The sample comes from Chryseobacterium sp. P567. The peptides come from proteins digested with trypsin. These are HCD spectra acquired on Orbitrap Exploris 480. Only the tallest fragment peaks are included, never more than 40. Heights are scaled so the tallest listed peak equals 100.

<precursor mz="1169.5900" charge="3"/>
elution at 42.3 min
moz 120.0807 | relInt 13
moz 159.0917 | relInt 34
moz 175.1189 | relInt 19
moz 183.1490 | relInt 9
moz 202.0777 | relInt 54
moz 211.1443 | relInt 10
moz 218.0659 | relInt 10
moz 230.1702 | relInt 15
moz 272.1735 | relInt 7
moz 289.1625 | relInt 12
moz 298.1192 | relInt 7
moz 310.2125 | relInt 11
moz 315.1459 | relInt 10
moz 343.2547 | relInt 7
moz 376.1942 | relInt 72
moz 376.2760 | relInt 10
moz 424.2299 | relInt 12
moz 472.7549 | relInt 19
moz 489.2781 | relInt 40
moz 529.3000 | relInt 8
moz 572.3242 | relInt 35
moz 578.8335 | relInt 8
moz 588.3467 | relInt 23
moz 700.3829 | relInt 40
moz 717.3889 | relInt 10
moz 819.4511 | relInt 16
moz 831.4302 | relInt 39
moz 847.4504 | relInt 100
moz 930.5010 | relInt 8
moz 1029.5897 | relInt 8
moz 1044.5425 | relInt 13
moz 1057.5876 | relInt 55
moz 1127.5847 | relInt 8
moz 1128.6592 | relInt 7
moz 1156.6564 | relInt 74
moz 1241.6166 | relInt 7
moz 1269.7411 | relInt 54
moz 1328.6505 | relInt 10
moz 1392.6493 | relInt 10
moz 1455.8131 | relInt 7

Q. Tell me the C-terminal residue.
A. Arginine (R)

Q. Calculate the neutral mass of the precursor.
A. The m/z less the proton mass (1.00728), all multiplied by 3, is 3505.748 Da.

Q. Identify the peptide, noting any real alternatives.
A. (tmt)-LNDQFPLVIWQTGSGTQSNM(ox)NVNEVISNR 99%

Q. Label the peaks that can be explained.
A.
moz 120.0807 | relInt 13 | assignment immonium F
moz 159.0917 | relInt 34 | assignment immonium W
moz 175.1189 | relInt 19 | assignment y1
moz 183.1490 | relInt 9 | assignment internal PL-CO
moz 202.0777 | relInt 54 | assignment ?
moz 211.1443 | relInt 10 | assignment internal PL
moz 218.0659 | relInt 10 | assignment ?
moz 230.1702 | relInt 15 | assignment whole tag
moz 272.1735 | relInt 7 | assignment ?
moz 289.1625 | relInt 12 | assignment y2
moz 298.1192 | relInt 7 | assignment ?
moz 310.2125 | relInt 11 | assignment internal PLV
moz 315.1459 | relInt 10 | assignment internal WQ
moz 343.2547 | relInt 7 | assignment b1
moz 376.1942 | relInt 72 | assignment y3
moz 376.2760 | relInt 10 | assignment ?
moz 424.2299 | relInt 12 | assignment ?
moz 472.7549 | relInt 19 | assignment ?
moz 489.2781 | relInt 40 | assignment y4
moz 529.3000 | relInt 8 | assignment ?
moz 572.3242 | relInt 35 | assignment b3
moz 578.8335 | relInt 8 | assignment ?
moz 588.3467 | relInt 23 | assignment y5
moz 700.3829 | relInt 40 | assignment b4
moz 717.3889 | relInt 10 | assignment y6
moz 819.4511 | relInt 16 | assignment a5
moz 831.4302 | relInt 39 | assignment y7
moz 847.4504 | relInt 100 | assignment b5
moz 930.5010 | relInt 8 | assignment y8
moz 1029.5897 | relInt 8 | assignment a7
moz 1044.5425 | relInt 13 | assignment y9
moz 1057.5876 | relInt 55 | assignment b7
moz 1127.5847 | relInt 8 | assignment y10-CH4SO
moz 1128.6592 | relInt 7 | assignment a8
moz 1156.6564 | relInt 74 | assignment b8
moz 1241.6166 | relInt 7 | assignment y11-CH4SO
moz 1269.7411 | relInt 54 | assignment b9
moz 1328.6505 | relInt 10 | assignment y12-CH4SO
moz 1392.6493 | relInt 10 | assignment y12
moz 1455.8131 | relInt 7 | assignment b10

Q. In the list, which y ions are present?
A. y1, y2, y3, y4, y5, y6, y7, y8, y9 and y12.